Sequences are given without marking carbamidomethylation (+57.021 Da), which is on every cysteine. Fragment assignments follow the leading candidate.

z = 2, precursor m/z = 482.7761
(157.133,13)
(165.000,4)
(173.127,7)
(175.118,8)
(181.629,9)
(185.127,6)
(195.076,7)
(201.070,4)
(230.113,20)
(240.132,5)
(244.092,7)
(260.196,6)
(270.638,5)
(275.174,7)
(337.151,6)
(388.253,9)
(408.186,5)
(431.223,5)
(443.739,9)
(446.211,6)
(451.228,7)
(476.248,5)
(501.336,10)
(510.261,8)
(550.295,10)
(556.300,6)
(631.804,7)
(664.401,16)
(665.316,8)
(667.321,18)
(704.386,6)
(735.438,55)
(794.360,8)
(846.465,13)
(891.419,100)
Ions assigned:
735.438 → y7
230.113 → b2
664.401 → y6
846.465 → y8-NH3
501.336 → y5
388.253 → y4
260.196 → y2
476.248 → QAYI internal
Possible sequences:
1. TQAYIAGLK (0.99)
Molecular formula: C44H73N11O13 | Theoretical neutral mass: 963.5389 Da | Matched intensity: 31% | Backbone bonds with an ion: 5 of 8

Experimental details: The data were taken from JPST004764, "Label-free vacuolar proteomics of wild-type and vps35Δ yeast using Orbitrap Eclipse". The sample was obtained from Saccharomyces cerevisiae. The digestion used trypsin. MS2 spectra: HCD, acquired on Orbitrap Eclipse.